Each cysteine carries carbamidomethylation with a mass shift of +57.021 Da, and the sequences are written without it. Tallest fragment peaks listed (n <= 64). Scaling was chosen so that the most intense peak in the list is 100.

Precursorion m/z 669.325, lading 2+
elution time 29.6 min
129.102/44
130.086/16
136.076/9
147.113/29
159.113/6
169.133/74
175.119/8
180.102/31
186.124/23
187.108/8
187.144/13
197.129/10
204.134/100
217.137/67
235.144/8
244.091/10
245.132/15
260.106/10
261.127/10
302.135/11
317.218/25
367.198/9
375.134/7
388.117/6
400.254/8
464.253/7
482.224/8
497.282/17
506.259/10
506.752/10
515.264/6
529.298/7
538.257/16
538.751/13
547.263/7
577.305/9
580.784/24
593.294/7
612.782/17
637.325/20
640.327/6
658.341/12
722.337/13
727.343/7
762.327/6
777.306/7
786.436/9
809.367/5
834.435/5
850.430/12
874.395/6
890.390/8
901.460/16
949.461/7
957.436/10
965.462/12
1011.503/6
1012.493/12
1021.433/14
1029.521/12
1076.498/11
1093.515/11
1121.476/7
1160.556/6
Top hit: LMQDKEEM(+15.99)IGK (0.99)
Monoisotopic mass: 1336.6367 Da; Source protein: PRKC apoptosis WT1 regulator protein (PAWR, Q96IZ0)
Identified fragments:
129.102/44 [y(1)-18]
130.086/16 [y(1)-17]
136.076/9 [unknown]
147.113/29 [y(1)]
159.113/6 [unknown]
169.133/74 [unknown]
175.119/8 [unknown]
180.102/31 [unknown]
186.124/23 [y(2)-18]
187.108/8 [y(2)-17]
187.144/13 [unknown]
197.129/10 [unknown]
204.134/100 [y(2)]
217.137/67 [a(2)]
235.144/8 [unknown]
244.091/10 [int QD]
245.132/15 [b(2)]
260.106/10 [int MQ]
261.127/10 [int M(+15.99)I]
302.135/11 [unknown]
317.218/25 [y(3)]
367.198/9 [unknown]
375.134/7 [int MQD]
388.117/6 [unknown]
400.254/8 [y(4)-64]
464.253/7 [y(4)]
482.224/8 [unknown]
497.282/17 [unknown]
506.259/10 [unknown]
506.752/10 [unknown]
515.264/6 [y(9)-64^2+]
529.298/7 [y(5)-64]
538.257/16 [y(9)-18^2+]
538.751/13 [y(9)-17^2+]
547.263/7 [y(9)^2+]
577.305/9 [unknown]
580.784/24 [y(10)-64^2+]
593.294/7 [y(5)]
612.782/17 [y(10)^2+]
637.325/20 [p-64^2+]
640.327/6 [unknown]
658.341/12 [y(6)-64]
722.337/13 [y(6)]
727.343/7 [b(6)-18]
762.327/6 [unknown]
777.306/7 [unknown]
786.436/9 [y(7)-64]
809.367/5 [unknown]
834.435/5 [unknown]
850.430/12 [y(7)]
874.395/6 [b(7)]
890.390/8 [unknown]
901.460/16 [y(8)-64]
949.461/7 [unknown]
957.436/10 [b(8)-64]
965.462/12 [y(8)]
1011.503/6 [unknown]
1012.493/12 [unknown]
1021.433/14 [b(8)]
1029.521/12 [y(9)-64]
1076.498/11 [y(9)-17]
1093.515/11 [y(9)]
1121.476/7 [unknown]
1160.556/6 [y(10)-64]

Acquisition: Organism of origin: Homo sapiens. Sample details: clinical group: histologically normal; time: adult; material: gallbladder; extract: basic reversed-phase peptide fractionation; method: basic reversed-phase fractionation, LTQ Orbitrap Elite; fraction: 24. Digest: trypsin. The spectra were recorded with HCD fragmentation.